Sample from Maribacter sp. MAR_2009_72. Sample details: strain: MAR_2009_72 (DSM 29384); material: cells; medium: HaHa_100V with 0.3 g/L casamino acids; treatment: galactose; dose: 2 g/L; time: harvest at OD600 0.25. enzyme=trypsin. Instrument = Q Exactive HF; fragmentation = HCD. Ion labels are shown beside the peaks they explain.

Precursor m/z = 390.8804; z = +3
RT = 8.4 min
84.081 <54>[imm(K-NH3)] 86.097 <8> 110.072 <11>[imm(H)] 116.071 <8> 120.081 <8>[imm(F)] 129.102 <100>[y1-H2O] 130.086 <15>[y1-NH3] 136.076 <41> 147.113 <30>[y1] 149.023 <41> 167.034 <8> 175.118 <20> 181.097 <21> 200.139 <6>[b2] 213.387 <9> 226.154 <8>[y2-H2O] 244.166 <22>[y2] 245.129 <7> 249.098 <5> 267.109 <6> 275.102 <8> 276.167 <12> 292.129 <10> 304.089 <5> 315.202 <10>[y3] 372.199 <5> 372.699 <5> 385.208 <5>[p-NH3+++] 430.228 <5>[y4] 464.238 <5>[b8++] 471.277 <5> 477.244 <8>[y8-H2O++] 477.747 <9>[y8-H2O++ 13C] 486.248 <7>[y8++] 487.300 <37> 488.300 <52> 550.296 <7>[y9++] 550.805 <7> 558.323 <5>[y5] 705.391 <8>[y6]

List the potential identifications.
AKEHFKDAPK
Confidence in the match: very strong, 99%